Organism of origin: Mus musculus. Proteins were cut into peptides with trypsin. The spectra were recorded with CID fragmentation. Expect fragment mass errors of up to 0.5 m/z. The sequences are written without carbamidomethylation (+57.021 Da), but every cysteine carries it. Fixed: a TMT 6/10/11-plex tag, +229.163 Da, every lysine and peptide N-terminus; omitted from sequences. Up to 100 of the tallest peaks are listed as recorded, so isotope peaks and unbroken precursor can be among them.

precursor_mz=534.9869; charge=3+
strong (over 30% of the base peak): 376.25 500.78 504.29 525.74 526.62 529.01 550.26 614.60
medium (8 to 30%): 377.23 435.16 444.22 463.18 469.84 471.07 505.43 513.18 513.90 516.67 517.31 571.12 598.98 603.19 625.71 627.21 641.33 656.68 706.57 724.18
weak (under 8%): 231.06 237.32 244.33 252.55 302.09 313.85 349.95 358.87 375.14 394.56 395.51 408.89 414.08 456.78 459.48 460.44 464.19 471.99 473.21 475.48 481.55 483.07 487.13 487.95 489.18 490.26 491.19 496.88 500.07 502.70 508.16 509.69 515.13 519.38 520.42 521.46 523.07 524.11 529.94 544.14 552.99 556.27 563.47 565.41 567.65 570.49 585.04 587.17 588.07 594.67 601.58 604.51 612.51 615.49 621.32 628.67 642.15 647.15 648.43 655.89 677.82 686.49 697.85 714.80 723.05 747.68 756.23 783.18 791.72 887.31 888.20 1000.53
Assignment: EQEVTALVQK, almost certain, 99%
Explained intensity: 46%; Bond coverage: 4 of 9; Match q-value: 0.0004; Protein's organism: Mus musculus; Measured neutral mass: 1601.939 Da; Residues whose order the peaks leave open: E1-A6
Fragment ions: 550.26 -> b8^2, 500.78 -> b7^2, 504.29 -> y2, 376.25 -> y1, 529.01 -> precursor-H2O^3, 614.60 -> b9^2, 377.23 -> y1 13C, 603.19 -> y3, 435.16 -> b6-H2O^2, 444.22 -> b6^2, 505.43 -> y2 13C, 1000.53 -> b7